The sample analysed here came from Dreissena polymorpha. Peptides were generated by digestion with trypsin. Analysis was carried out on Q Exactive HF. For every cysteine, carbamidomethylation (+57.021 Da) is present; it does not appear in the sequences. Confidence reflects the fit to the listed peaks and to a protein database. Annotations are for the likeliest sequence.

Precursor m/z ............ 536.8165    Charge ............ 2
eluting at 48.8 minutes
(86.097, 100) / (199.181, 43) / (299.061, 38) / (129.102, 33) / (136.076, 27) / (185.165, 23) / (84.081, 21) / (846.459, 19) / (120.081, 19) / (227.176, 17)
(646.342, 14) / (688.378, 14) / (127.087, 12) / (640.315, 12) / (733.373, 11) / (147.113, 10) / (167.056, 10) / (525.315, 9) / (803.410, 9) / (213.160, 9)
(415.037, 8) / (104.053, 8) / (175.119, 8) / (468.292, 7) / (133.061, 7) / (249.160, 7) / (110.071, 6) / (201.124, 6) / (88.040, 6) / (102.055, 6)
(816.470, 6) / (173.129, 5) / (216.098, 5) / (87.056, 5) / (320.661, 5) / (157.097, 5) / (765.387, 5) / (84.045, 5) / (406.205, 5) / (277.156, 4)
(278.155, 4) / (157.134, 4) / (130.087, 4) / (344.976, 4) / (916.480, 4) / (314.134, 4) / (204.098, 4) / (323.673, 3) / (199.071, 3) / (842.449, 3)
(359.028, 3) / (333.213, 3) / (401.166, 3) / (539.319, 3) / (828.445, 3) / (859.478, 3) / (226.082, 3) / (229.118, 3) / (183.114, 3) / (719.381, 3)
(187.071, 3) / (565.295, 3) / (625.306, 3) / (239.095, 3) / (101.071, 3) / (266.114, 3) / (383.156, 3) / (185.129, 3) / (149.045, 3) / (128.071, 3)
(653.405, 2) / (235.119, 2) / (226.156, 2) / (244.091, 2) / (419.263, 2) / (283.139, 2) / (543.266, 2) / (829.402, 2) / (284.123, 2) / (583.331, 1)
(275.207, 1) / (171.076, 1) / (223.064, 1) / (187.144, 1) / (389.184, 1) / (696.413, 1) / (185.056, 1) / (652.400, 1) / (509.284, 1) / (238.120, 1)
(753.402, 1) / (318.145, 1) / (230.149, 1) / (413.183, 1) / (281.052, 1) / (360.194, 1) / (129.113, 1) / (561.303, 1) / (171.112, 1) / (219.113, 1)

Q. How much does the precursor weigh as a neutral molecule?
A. Result 1071.618 Da; calc: (m/z − 1.00728) × 2.

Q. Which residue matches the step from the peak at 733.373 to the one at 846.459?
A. Observed difference: 113.086. Matching residue: leucine or isoleucine (L/I). Residue mass: 113.084.

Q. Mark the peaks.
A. 84.081 Imm-K-NH3, 86.097 Imm-L/I, 88.040 Imm-D, 129.102 y1-H2O, 130.087 y1-NH3, 147.113 y1, 199.181 a2, 227.176 b2, 314.134 PTD internal, 323.673 y6++, 333.213 y3, 401.166 SPTD internal, 646.342 y6, 733.373 y7, 828.445 y8-H2O, 846.459 y8

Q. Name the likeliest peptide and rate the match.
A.
1) LILSPTDSVK [0.99]

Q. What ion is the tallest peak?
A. Peak m/z 86.097 -> Imm-L/I: the immonium ion of leucine or isoleucine.

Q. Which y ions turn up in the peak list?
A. y1, y3, y6, y7 and y8.

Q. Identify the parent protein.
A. Uncharacterized protein (DPMN_032401, A0A9D4M446), residues 416 to 425.

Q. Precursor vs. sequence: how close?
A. Error +0.8 ppm vs. calculated m/z 536.8161.